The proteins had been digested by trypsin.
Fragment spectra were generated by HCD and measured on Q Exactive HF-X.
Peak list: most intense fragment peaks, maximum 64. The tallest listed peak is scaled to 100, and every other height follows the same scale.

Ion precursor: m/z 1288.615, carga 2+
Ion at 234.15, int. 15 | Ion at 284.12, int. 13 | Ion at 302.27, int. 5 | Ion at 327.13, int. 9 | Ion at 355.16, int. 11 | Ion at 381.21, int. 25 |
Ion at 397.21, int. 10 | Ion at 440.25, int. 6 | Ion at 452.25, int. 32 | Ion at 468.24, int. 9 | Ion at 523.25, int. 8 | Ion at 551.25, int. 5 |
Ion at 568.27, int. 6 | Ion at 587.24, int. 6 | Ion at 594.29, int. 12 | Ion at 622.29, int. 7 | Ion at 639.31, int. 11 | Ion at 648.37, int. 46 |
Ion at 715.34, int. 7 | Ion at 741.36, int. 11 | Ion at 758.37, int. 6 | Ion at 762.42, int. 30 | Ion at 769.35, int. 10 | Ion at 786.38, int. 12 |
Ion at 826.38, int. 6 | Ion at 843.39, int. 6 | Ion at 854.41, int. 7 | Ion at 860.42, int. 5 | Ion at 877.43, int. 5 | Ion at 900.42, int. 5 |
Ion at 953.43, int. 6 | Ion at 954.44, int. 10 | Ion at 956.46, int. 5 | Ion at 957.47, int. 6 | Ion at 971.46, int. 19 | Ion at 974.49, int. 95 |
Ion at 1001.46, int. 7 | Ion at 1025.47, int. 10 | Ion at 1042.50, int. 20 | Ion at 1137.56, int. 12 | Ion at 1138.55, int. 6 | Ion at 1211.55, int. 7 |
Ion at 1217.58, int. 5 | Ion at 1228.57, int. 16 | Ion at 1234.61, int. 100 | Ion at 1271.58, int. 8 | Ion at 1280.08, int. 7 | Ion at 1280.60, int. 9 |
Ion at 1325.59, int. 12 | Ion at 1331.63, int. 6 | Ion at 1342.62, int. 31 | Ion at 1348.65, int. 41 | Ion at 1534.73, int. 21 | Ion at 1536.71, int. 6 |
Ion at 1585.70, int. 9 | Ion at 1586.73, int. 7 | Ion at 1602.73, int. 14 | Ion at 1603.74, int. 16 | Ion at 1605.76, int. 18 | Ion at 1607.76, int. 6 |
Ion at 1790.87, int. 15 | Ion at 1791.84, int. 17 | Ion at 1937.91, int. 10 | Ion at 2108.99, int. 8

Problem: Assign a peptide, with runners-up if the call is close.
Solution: APGELGNFGQAWNPYPDNPVAFSK, near certain, 99%

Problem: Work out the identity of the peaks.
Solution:
234.15 → y2
381.21 → y3
452.25 → y4
648.37 → y6
762.42 → y7
974.49 → y9
1137.56 → y10
1234.61 → y11
1348.65 → y12
1534.73 → y13
1605.76 → y14
1937.91 → y17
2108.99 → y19
355.16 → b4
468.24 → b5
639.31 → b7
786.38 → b8
843.39 → b9
971.46 → b10
1042.50 → b11
1228.57 → b12
1342.62 → b13
1602.73 → b15
860.42 → y8-NH3
957.47 → y9-NH3
1217.58 → y11-NH3
1331.63 → y12-NH3
622.29 → b7-NH3
769.35 → b8-NH3
826.38 → b9-NH3
954.44 → b10-NH3
1025.47 → b11-NH3
1211.55 → b12-NH3
1325.59 → b13-NH3
1585.70 → b15-NH3
440.25 → a5
284.12 → PGE internal
327.13 → PDN internal
397.21 → PGEL internal
523.25 → PDNPV internal
568.27 → PGELGN internal
587.24 → PYPDN internal
594.29 → PDNPVA internal
1603.74 → b15 isotope

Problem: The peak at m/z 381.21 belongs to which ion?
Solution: You are looking at y3 at m/z 381.21, which corresponds to the last 3 residues (FSK), charge 1+.

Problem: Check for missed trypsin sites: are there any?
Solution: It has none.

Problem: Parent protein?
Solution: Light harvesting complex protein (LHCP29, D7FPU8), residues 144 to 167.